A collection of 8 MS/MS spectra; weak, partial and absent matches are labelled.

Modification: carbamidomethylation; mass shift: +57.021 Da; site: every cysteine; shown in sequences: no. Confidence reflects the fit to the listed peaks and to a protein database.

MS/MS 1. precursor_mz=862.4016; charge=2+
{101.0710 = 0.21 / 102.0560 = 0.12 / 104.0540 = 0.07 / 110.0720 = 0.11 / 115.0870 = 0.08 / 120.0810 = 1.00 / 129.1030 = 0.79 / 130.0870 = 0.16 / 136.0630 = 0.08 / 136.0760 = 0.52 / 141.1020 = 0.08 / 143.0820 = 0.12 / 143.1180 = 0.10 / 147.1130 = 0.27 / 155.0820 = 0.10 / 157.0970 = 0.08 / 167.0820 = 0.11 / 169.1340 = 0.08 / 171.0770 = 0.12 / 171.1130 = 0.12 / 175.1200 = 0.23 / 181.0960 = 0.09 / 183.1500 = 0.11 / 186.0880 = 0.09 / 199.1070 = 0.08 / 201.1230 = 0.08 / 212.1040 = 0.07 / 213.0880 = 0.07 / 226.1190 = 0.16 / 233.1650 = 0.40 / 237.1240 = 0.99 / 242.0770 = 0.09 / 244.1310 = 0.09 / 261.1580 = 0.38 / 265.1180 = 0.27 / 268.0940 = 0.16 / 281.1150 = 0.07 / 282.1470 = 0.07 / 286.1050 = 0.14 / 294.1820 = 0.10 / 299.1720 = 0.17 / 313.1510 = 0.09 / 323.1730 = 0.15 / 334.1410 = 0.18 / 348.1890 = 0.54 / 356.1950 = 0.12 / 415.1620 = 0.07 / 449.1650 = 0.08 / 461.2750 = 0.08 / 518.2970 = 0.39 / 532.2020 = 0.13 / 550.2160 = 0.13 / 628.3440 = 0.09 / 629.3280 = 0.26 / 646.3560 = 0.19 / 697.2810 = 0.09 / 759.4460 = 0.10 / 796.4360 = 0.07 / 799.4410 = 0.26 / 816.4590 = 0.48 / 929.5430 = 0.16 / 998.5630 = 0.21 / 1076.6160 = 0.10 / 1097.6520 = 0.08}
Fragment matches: 147.11 (y1); 261.16 (y2); 348.19 (y3); 461.28 (y4); 518.30 (y5); 646.36 (y6); 759.45 (y7); 816.46 (y8); 929.54 (y9); 1076.62 (y10); 265.12 (b2); 129.10 (y1-H2O); 130.09 (y1-NH3); 244.13 (y2-NH3); 628.34 (y6-H2O); 629.33 (y6-NH3); 799.44 (y8-NH3); 334.14 (b3-H3PO4); 550.22 (b5-H3PO4); 697.28 (b6-H3PO4); 237.12 (a2); 143.12 (int. LG-CO); 171.11 (int. LG); 186.09 (int. QG); 201.12 (int. LS); 299.17 (int. GIQ); 356.20 (int. GIQG); 101.07 (Imm-Q); 120.08 (Imm-F); 136.08 (Imm-Y)
Leading candidate: TYS(ph)TDFLGIQGLSNK - 75% or TYST(ph)DFLGIQGLSNK - 20%
Localization is not certain.
From protein: TATA element modulatory factor 1 TATA binding domain-containing protein (NCU02968, Q1K951)
Protein's organism: Neurospora crassa
Neutral mass: 1722.789 Da

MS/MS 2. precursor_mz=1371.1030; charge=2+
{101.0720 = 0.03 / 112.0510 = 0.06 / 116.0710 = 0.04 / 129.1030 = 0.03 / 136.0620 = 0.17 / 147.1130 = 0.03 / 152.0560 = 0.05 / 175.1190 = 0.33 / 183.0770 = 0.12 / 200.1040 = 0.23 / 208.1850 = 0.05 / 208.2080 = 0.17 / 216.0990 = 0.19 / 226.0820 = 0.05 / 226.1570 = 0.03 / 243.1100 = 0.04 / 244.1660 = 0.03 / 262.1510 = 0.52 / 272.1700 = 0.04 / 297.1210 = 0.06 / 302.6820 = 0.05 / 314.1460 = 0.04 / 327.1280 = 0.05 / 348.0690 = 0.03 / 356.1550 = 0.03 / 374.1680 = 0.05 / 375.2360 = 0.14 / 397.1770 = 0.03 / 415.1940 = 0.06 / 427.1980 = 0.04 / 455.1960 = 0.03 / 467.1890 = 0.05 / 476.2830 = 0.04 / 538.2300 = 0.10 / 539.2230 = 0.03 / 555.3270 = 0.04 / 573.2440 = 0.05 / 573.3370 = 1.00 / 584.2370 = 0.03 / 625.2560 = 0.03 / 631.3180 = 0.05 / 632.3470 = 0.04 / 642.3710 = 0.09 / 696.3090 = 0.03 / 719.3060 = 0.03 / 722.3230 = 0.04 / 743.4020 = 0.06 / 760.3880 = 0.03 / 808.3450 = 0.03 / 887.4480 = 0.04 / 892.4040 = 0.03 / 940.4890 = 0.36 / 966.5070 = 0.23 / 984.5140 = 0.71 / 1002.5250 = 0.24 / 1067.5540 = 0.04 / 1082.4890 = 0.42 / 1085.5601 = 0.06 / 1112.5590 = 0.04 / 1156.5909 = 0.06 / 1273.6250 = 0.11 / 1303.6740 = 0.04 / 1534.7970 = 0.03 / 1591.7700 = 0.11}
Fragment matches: 175.12 (y1); 262.15 (y2); 375.24 (y3); 476.28 (y4); 573.34 (y5); 1082.49 (y10); 200.10 (b2); 314.15 (b3); 415.19 (b4); 555.33 (y5-H2O); 722.32 (y6-H2O); 743.40 (y7-H3PO4); 984.51 (y10-H3PO4); 1085.56 (y11-H3PO4); 1156.59 (y12-H3PO4); 1303.67 (y13-H3PO4); 1591.77 (y17-H3PO4); 183.08 (b2-NH3); 297.12 (b3-NH3); 216.10 (int. NT); 243.11 (int. QN); 374.17 (int. NTGT); 101.07 (Imm-Q)
Leading candidate: AQNTGTSTGSFGSGSFATPGSTS(ph)PTLSR - 90%
Mods: phosphorylation on S23
Mass error: -2.3 ppm
From protein: EF hand domain-containing protein (NCU09469, Q7SC12)
Protein's organism: Neurospora crassa
Neutral mass: 2740.191 Da
Stretches of unproven order: A1-Q2, G5-T18, P19-S23

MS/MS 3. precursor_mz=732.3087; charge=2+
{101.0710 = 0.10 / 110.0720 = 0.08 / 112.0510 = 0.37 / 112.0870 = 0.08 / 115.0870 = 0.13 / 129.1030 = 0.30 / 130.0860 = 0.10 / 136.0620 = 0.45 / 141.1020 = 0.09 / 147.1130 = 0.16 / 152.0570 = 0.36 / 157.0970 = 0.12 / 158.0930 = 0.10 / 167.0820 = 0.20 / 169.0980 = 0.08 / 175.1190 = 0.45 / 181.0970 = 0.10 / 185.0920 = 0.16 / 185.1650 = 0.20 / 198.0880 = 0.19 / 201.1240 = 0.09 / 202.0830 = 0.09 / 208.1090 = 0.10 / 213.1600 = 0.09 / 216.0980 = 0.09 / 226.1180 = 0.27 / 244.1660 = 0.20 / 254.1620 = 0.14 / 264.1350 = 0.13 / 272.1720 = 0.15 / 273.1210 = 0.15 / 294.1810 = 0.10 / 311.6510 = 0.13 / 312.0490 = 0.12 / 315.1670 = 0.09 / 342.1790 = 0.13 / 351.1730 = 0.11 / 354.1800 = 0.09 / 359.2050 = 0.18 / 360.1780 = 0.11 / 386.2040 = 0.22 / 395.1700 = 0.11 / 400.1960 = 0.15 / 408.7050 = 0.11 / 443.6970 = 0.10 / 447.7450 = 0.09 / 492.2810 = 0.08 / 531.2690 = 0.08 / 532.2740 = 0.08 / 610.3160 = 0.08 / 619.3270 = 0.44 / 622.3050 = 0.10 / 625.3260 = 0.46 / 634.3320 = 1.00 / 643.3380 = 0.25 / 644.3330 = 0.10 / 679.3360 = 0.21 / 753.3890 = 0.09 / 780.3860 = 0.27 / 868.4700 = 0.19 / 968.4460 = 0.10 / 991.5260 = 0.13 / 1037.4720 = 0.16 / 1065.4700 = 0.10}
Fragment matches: 175.12 (y1); 679.34 (y7); 780.39 (y8); 968.45 (y10); 216.10 (b3); 158.09 (y1-NH3); 1037.47 (y11-H3PO4); 198.09 (b3-H2O); 112.09 (Imm-R-NH3)
Leading candidate: GSAIS(ph)GMTGTTGTSR - 90%
Mods: phosphorylation on S5
Mass error: -6.5 ppm
From protein: Transport protein USO1 (NCU03578, Q1K4S8)
Protein's organism: Neurospora crassa
Neutral mass: 1462.603 Da
Stretches of unproven order: G1-A3, I4-S5, G6-M7, G9-S14

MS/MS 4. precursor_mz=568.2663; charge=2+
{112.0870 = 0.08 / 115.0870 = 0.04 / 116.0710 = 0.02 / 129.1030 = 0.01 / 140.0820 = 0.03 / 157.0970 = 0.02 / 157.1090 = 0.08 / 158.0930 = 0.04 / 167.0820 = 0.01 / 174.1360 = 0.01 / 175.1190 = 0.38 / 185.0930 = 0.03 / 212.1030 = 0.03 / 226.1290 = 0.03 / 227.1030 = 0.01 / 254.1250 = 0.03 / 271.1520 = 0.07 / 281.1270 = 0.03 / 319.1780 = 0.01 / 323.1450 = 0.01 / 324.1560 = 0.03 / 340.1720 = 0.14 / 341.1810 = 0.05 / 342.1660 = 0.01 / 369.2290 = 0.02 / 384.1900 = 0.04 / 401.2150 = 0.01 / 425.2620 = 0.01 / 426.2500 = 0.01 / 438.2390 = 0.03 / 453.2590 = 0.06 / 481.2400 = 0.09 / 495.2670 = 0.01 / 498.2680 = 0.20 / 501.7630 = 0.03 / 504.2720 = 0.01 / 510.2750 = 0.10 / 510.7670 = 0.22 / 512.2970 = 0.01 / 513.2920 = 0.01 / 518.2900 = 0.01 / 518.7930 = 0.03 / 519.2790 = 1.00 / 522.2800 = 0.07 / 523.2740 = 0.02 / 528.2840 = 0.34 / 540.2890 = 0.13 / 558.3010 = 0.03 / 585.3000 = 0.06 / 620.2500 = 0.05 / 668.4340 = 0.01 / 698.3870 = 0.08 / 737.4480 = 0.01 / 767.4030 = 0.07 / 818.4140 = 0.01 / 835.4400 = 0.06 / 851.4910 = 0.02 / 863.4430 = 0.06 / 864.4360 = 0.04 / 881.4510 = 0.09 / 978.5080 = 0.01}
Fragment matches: 175.12 (y1); 401.22 (y3); 498.27 (y4); 585.30 (y5); 698.39 (y6); 271.15 (b2); 157.11 (y1-H2O); 158.09 (y1-NH3); 384.19 (y3-NH3); 481.24 (y4-NH3); 341.18 (y6-NH3^2); 767.40 (y7-H3PO4); 881.45 (y8-H3PO4); 254.13 (b2-NH3); 340.17 (b3-H3PO4); 453.26 (b4-H3PO4); 540.29 (b5-H3PO4); 620.25 (b5-H2O); 319.18 (b6-H3PO4^2); 863.44 (b8-H3PO4); 519.28 (precursor-H3PO4^2); 157.10 (int. SP-CO); 167.08 (int. SP-H2O); 185.09 (int. SP); 227.10 (int. PE); 324.16 (int. PPE); 112.09 (Imm-R-NH3)
Leading candidate: RNS(ph)LSPPER - 99%
Mods: phosphorylation on S3
Mass error: -0.2 ppm
From protein: Uncharacterized protein (NCU02809, Q7SEK5)
Protein's organism: Neurospora crassa
Neutral mass: 1134.518 Da
Stretches of unproven order: R1-N2, P7-E8

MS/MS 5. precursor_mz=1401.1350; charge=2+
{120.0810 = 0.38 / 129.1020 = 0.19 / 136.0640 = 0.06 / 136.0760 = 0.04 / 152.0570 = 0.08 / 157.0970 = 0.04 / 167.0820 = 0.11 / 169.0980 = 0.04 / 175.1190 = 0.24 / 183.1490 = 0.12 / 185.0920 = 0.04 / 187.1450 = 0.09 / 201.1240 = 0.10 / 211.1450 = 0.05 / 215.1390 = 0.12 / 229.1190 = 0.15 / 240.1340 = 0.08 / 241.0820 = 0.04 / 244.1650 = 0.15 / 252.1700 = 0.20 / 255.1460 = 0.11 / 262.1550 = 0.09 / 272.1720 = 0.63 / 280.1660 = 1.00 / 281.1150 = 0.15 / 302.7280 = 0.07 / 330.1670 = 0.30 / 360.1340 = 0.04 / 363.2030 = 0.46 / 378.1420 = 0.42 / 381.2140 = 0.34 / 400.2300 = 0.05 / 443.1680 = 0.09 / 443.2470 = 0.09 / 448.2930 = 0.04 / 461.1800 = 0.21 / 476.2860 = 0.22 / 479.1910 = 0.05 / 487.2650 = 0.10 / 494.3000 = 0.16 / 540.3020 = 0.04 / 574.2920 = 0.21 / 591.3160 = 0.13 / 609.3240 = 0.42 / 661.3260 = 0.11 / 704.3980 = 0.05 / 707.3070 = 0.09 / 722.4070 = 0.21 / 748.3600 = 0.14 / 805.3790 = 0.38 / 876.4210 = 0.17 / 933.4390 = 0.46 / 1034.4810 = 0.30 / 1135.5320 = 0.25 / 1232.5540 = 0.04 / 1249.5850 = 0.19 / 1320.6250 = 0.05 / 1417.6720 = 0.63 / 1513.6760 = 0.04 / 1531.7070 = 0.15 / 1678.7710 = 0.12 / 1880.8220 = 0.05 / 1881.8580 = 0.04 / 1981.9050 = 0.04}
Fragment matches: 175.12 (y1); 272.17 (y2); 400.23 (y3); 487.27 (y4); 574.29 (y5); 661.33 (y6); 748.36 (y7); 805.38 (y8); 876.42 (y9); 933.44 (y10); 1034.48 (y11); 1135.53 (y12); 1249.59 (y13); 1320.63 (y14); 1417.67 (y15); 1531.71 (y16); 1678.77 (y17); 1880.82 (y19); 1981.91 (y20); 378.14 (b3); 479.19 (b4); 707.31 (b6); 255.15 (y2-NH3); 1232.55 (y13-NH3); 1513.68 (y16-H2O); 167.08 (b2-H3PO4); 280.17 (b3-H3PO4); 360.13 (b3-H2O); 381.21 (b4-H3PO4); 461.18 (b4-H2O); 494.30 (b5-H3PO4); 609.32 (b6-H3PO4); 722.41 (b7-H3PO4); 169.10 (int. PA); 183.15 (int. PI-CO); 187.15 (int. IT-CO); 201.12 (int. LD-CO); 211.15 (int. PI); 215.14 (int. IT); 229.12 (int. LD); 330.17 (int. TLD); 443.25 (int. ITLD); 540.30 (int. PITLD); 120.08 (Imm-F)
Leading candidate: S(ph)PITLDLTSDFNPANTTGAGSSSSQPR - 98%
Mods: phosphorylation on S1
Mass error: +0.1 ppm
From protein: Fe-S cluster assembly protein dre2 (dre2, Q871G3)
Protein's organism: Neurospora crassa
Neutral mass: 2800.255 Da
Stretches of unproven order: S1-I3, L5-D6, S9-D10

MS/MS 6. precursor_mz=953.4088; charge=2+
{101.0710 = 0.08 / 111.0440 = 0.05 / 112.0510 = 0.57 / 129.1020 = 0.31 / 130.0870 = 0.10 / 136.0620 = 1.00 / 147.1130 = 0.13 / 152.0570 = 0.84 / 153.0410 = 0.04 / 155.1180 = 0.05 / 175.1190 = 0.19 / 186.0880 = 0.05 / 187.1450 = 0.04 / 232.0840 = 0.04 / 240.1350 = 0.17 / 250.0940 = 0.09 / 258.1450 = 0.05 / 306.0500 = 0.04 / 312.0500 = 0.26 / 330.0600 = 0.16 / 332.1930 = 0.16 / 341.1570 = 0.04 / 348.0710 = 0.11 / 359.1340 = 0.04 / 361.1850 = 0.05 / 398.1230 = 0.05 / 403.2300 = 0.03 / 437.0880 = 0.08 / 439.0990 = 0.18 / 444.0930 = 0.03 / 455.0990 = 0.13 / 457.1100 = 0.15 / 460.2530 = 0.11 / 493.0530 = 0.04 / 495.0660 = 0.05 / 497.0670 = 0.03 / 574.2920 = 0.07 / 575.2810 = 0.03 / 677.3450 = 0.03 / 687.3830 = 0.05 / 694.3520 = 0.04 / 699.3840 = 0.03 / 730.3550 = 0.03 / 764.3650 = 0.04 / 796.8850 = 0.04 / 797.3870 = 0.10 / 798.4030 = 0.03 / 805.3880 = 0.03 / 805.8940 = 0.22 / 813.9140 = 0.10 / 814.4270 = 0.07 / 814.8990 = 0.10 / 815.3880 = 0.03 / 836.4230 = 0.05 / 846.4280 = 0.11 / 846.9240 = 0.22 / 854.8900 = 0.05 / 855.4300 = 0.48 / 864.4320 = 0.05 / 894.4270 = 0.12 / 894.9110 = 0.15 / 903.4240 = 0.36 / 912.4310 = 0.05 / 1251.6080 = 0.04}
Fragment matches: 147.11 (y1); 332.19 (y3); 403.23 (y4); 460.25 (y5); 574.29 (y6); 687.38 (y7); 129.10 (y1-H2O); 130.09 (y1-NH3); 258.15 (y2-NH3); 798.40 (y8-H2O); 813.91 (y16-H3PO4^2); 240.14 (b3-H3PO4); 101.07 (Imm-Q)
Leading candidate: T(ph)VGVNDS(ph)RTELNGAGQK - 60% or T(ph)VGVNDSRT(ph)ELNGAGQK - 25%
Localization is not certain.
From protein: Vacuolar calcium ion transporter/H(+) exchanger (NCU07711, Q7S9J5)
Protein's organism: Neurospora crassa
Neutral mass: 1904.803 Da

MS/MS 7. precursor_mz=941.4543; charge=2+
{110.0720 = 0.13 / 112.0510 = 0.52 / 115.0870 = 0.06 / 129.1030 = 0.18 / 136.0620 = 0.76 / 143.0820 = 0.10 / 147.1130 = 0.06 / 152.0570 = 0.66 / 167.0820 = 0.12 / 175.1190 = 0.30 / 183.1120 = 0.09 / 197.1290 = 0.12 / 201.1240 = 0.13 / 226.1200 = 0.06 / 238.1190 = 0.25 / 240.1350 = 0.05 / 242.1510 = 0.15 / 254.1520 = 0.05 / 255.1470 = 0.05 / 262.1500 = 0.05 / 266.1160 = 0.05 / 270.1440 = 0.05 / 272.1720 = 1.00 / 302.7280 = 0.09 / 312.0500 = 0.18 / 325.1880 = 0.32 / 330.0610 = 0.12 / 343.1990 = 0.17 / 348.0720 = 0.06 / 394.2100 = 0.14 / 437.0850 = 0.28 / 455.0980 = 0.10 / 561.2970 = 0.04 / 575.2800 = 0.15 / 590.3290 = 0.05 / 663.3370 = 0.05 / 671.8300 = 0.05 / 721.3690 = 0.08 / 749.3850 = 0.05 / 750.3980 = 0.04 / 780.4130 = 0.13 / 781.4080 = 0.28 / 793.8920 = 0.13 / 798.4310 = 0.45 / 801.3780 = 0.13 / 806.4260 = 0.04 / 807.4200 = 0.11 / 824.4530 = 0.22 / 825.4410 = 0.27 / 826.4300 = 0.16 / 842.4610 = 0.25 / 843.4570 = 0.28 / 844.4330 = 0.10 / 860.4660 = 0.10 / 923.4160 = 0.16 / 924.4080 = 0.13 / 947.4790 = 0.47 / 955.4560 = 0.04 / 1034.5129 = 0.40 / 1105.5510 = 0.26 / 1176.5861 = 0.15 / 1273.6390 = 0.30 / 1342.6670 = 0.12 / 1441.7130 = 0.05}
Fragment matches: 175.12 (y1); 272.17 (y2); 561.30 (y5); 749.39 (y7); 947.48 (y9); 1034.51 (y10); 1105.55 (y11); 1176.59 (y12); 1273.64 (y13); 143.08 (b2); 242.15 (b3); 343.20 (b4); 255.15 (y2-NH3); 1342.67 (y14-H3PO4); 671.83 (y14-H3PO4^2); 721.37 (y15-H3PO4^2); 325.19 (b4-H2O); 115.09 (a2); 240.14 (int. PAA)
Leading candidate: AAVTVS(ph)PAASPTSTTTSPR - 99%
Mods: phosphorylation on S6
Mass error: +3.2 ppm
From protein: Chitin synthase activator (NCU09322, V5IRJ9)
Protein's organism: Neurospora crassa
Neutral mass: 1880.894 Da
Stretches of unproven order: V5-S6, P11-T12, S13-T14, T15-S17

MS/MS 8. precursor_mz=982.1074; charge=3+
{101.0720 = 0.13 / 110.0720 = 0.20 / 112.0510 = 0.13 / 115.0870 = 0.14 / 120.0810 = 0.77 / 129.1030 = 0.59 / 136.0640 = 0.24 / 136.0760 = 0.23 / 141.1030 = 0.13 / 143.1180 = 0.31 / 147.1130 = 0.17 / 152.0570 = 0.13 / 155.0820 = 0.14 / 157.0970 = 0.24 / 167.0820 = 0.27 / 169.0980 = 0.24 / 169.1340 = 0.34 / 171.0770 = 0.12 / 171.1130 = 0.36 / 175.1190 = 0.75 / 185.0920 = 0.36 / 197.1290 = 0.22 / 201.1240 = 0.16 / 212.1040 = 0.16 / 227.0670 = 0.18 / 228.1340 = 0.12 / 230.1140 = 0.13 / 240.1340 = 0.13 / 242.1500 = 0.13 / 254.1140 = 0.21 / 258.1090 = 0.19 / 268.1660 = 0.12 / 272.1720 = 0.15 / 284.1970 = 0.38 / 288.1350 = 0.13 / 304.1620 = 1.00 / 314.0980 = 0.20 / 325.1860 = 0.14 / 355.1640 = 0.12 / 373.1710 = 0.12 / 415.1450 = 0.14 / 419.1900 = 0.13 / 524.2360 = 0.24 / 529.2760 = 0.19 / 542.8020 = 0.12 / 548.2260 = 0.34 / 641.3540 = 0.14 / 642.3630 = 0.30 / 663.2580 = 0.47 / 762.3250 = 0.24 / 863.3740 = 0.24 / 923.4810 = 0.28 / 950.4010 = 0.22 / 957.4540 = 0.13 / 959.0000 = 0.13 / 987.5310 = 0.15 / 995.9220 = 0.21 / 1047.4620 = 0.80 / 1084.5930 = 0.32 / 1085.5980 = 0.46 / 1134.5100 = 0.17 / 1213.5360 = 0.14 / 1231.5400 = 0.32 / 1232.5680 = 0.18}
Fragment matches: 175.12 (y1); 304.16 (y2); 419.19 (y3); 548.23 (y4); 663.26 (y5); 762.33 (y6); 863.37 (y7); 950.40 (y8); 1047.46 (y9); 524.24 (y9^2); 1231.54 (y11); 171.11 (b2); 284.20 (b3); 1213.54 (y11-H2O); 995.92 (y20-H3PO4^2); 642.36 (b7-H2O); 143.12 (a2); 141.10 (int. AP-CO); 157.10 (int. PS-CO); 167.08 (int. PS-H2O); 169.10 (int. AP); 169.13 (int. PV-CO); 185.09 (int. PS); 197.13 (int. PV); 201.12 (int. TV); 212.10 (int. GTA-H2O); 230.11 (int. GTA); 268.17 (int. APV); 373.17 (int. PSST); 120.08 (Imm-F)
Leading candidate: GILFGTAPVPSSTSSSGS(ph)PSPSTVDEDER - 45% or GILFGTAPVPSSTSS(ph)SGSPSPSTVDEDER - 10% or GILFGTAPVPSSTSSS(ph)GSPSPSTVDEDER - 10% or GILFGT(ph)APVPSSTSSSGSPSPSTVDEDER - 10%
Localization is not certain.
Neutral mass: 2943.300 Da

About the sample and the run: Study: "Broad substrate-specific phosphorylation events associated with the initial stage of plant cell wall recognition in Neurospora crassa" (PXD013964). Sample organism: Neurospora crassa. Peptides were produced with trypsin as the protease. Acquisition was done on Q Exactive.